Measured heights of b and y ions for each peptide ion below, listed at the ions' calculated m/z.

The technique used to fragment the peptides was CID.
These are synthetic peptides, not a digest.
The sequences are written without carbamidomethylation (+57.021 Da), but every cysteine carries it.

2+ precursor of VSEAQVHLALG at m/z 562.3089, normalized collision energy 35
187.108(2) [b_2]
189.123(10) [y_2]
316.150(1) [b_3]
369.219(2) [y_7^2]
373.245(2) [y_4]
387.187(3) [b_4]
432.732(3) [b_8^2]
468.251(21) [b_9^2]
469.259(7) [y_9^2]
510.303(36) [y_5]
512.775(7) [y_10^2]
515.246(19) [b_5]
524.793(100) [b_10^2]
609.372(9) [y_6]
614.314(5) [b_6]
737.430(8) [y_7]
751.373(6) [b_7]
808.468(11) [y_8]
864.457(4) [b_8]
935.495(47) [b_9]
937.510(13) [y_9]
1024.542(4) [y_10]

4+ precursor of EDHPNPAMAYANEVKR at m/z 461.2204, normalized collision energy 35
175.119(2) [y_1]
201.645(3) [y_3^2]
293.828(4) [y_7^3]
297.119(2) [b_5^2]
317.507(5) [y_8^3]
323.188(2) [y_5^2]
345.646(8) [b_6^2]
358.706(14) [y_6^2]
361.187(15) [y_9^3]
381.164(23) [b_7^2]
382.136(4) [b_3]
384.866(2) [y_10^3]
402.282(3) [y_3]
417.217(9) [y_11^3]
440.238(34) [y_7^2]
446.685(20) [b_8^2]
455.231(27) [y_12^3]
475.756(49) [y_8^2]
479.188(3) [b_4]
482.203(4) [b_9^2]
487.582(7) [y_13^3]
531.325(2) [y_4]
533.268(4) [y_14^3]
541.277(100) [y_9^2]
556.588(2) [b_15^3]
563.735(1) [b_10^2]
571.611(2) [y_15^3]
576.795(7) [y_10^2]
593.231(5) [b_5]
625.322(3) [y_11^2]
645.368(1) [y_5]
656.275(1) [b_12^2]
761.321(4) [b_7]

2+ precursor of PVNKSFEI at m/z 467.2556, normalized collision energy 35
197.128(28) [b_2]
261.145(6) [y_2]
311.171(6) [b_3]
312.174(2) [y_5^2]
337.187(4) [b_6^2]
401.708(64) [b_7^2]
408.213(3) [y_3]
418.729(2) [y_7^2]
439.266(17) [b_4]
495.245(2) [y_4]
526.298(4) [b_5]
623.340(6) [y_5]
673.367(14) [b_6]
737.383(100) [y_6]
802.409(34) [b_7]
836.451(14) [y_7]

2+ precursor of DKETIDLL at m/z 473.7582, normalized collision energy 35
244.129(9) [b_2]
245.186(18) [y_2]
351.669(2) [b_6^2]
360.213(35) [y_3]
373.172(6) [b_3]
408.211(32) [b_7^2]
574.345(4) [y_5]
587.304(70) [b_5]
702.330(32) [b_6]
703.387(23) [y_6]
815.415(100) [b_7]

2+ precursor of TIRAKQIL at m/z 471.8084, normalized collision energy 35
215.139(4) [b_2]
245.186(10) [y_2]
285.690(5) [b_5^2]
349.719(16) [b_6^2]
364.742(2) [y_6^2]
371.240(8) [b_3]
373.245(2) [y_3]
406.261(100) [b_7^2]
442.277(4) [b_4]
570.372(32) [b_5]
572.377(3) [y_5]
698.431(27) [b_6]
728.478(6) [y_6]
811.515(2) [b_7]

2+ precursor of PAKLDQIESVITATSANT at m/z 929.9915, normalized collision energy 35
297.192(1) [b_3]
305.146(1) [y_3]
392.178(5) [y_4]
410.276(2) [b_4]
493.225(11) [y_5]
525.303(11) [b_5]
541.298(4) [b_10^2]
564.262(7) [y_6]
648.364(11) [b_12^2]
653.362(8) [b_6]
665.310(18) [y_7]
683.882(10) [b_13^2]
734.406(6) [b_14^2]
766.446(30) [b_7]
777.922(10) [b_15^2]
778.394(31) [y_8]
813.441(36) [b_16^2]
870.462(100) [b_17^2]
877.463(15) [y_9]
881.465(11) [y_17^2]
895.488(26) [b_8]
964.495(4) [y_10]
982.520(12) [b_9]
1081.589(42) [b_10]
1093.537(7) [y_11]
1194.673(61) [b_11]
1206.621(4) [y_12]
1295.721(20) [b_12]
1334.680(6) [y_13]
1366.758(24) [b_13]
1467.805(12) [b_14]
1554.837(2) [b_15]
1562.791(2) [y_15]
1625.875(5) [b_16]

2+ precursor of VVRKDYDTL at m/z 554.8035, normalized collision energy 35
199.144(9) [b_2]
233.150(36) [y_2]
242.174(3) [b_4^2]
299.687(4) [b_5^2]
348.177(4) [y_3]
355.245(12) [b_3]
381.219(18) [b_6^2]
438.732(100) [b_7^2]
455.735(20) [y_7^2]
483.340(25) [b_4]
489.256(88) [b_8^2]
505.269(14) [y_8^2]
511.240(16) [y_4]
598.367(42) [b_5]
626.267(3) [y_5]
754.362(9) [y_6]
761.430(39) [b_6]
876.457(80) [b_7]
910.463(11) [y_7]
977.505(7) [b_8]

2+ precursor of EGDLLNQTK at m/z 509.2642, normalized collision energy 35
147.113(4) [y_1]
187.071(17) [b_2]
248.160(10) [y_2]
302.098(4) [b_3]
358.719(5) [y_6^2]
376.219(12) [y_3]
415.182(49) [b_4]
416.232(23) [y_7^2]
444.743(8) [y_8^2]
490.262(100) [y_4]
528.266(5) [b_5]
603.346(41) [y_5]
642.309(3) [b_6]
716.430(8) [y_6]
770.368(3) [b_7]
831.457(23) [y_7]
871.416(6) [b_8]
888.479(6) [y_8]

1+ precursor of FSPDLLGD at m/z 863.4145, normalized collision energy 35
417.234(1) [y_4]
447.187(4) [b_4]
532.261(4) [y_5]
560.271(21) [b_5]
629.314(100) [y_6]
673.356(87) [b_6]
716.346(2) [y_7]
730.377(19) [b_7]